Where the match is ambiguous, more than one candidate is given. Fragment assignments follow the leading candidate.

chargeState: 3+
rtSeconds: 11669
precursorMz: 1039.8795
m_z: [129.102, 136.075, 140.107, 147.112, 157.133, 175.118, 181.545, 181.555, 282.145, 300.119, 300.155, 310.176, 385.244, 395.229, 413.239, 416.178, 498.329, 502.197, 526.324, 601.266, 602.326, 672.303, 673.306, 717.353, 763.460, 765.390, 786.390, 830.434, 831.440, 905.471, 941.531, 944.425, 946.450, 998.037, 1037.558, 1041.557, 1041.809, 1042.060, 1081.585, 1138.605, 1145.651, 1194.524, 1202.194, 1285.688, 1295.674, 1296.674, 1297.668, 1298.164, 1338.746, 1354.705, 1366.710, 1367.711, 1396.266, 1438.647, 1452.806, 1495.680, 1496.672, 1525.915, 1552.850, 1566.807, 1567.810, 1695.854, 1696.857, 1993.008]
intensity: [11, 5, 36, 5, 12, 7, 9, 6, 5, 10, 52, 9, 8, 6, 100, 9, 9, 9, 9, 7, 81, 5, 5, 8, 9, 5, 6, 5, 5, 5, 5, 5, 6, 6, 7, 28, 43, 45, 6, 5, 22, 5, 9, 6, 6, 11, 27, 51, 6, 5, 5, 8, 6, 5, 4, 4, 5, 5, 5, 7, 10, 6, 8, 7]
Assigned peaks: {"175.118": "y_1", "602.326": "y_6", "717.353": "y_7", "830.434": "y_8", "1295.674": "y_13", "1366.710": "y_14", "1081.585": "y_22^2", "300.155": "b_2", "413.239": "b_3", "526.324": "b_4", "1037.558": "y_21-NH3^2", "282.145": "b_2-H2O", "395.229": "b_3-H2O", "1298.164": "b_25-H2O^2", "157.133": "a_1", "385.244": "a_3", "498.329": "a_4", "300.119": "int(PSD)", "502.197": "int(PSDMA)", "601.266": "int(PSDMAV)", "831.440": "y_8 iso1"}
Peptide call: K(prop)DLLPSDMAVALLEAQAGTGHIIDPATSAR, low, 40%
Neutral mass: 3116.617 Da

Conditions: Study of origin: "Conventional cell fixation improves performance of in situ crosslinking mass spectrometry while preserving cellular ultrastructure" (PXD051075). Species in the dataset: Escherichia coli and Homo sapiens. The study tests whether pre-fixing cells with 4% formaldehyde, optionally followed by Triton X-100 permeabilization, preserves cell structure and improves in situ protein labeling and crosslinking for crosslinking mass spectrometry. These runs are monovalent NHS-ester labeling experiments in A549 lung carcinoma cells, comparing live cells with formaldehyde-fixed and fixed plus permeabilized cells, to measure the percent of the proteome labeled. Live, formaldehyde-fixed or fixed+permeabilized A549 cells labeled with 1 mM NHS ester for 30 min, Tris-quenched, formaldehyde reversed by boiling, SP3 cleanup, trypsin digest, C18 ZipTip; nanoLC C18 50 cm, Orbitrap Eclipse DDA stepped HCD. Sample conditions: strain: A549; material: cells; treatment: 4% formaldehyde fixation; dose: 1 mM labeling reagent; time: 30 min labeling; medium: Ham's F-12K with 10% FBS. Digestion enzyme: trypsin. The measurements used Orbitrap Eclipse as the mass spectrometer and HCD for fragmentation.